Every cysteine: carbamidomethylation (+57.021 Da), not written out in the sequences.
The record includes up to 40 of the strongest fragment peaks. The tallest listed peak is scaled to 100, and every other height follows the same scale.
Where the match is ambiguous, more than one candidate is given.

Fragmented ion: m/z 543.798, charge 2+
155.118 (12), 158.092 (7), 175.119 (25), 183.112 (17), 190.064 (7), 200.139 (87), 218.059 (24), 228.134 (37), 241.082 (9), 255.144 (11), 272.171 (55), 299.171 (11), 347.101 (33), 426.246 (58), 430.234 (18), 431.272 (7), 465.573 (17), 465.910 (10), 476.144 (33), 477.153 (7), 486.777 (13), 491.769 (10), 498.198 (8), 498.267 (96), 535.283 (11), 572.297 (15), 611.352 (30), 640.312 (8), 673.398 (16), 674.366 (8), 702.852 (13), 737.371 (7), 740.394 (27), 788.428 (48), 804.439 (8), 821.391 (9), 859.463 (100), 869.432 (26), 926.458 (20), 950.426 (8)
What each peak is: 175.119 (y1) | 431.272 (y3) | 673.398 (y5) | 788.428 (y6) | 859.463 (y7) | 430.234 (y7++) | 486.777 (y8++) | 228.134 (b2) | 299.171 (b3) | 158.092 (y1-NH3) | 200.139 (a2) | 535.283 (parent-NH3++)
Proposed peptides:
1. NLADEIQKR	very strong
Modified residues: none
Monoisotopic mass: 1085.5829 Da
Bond coverage: 6 of 8
Taxon: Aquifex aeolicus
Looks chimeric with: CGEEIPEPR/2 at m/z 543.75, with 218.059 (b2) | 272.171 (y2) | 347.101 (b3) | 476.144 (b4) | 498.267 (y4) | 611.352 (y5) | 740.394 (y6) | 869.432 (y7) | 926.458 (y8)

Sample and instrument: This sample is of Aquifex aeolicus origin. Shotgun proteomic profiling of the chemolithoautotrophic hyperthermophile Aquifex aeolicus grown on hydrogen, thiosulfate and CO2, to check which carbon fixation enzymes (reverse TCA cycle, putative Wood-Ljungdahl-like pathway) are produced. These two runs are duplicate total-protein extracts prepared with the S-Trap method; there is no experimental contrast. Experimental condition: strain: VF5; material: cells; medium: SME mineral medium with H2/CO2 and thiosulfate; time: late exponential phase; extract: soluble fraction. Protein cleavage by trypsin. Spectra were recorded on Q Exactive using HCD fragmentation.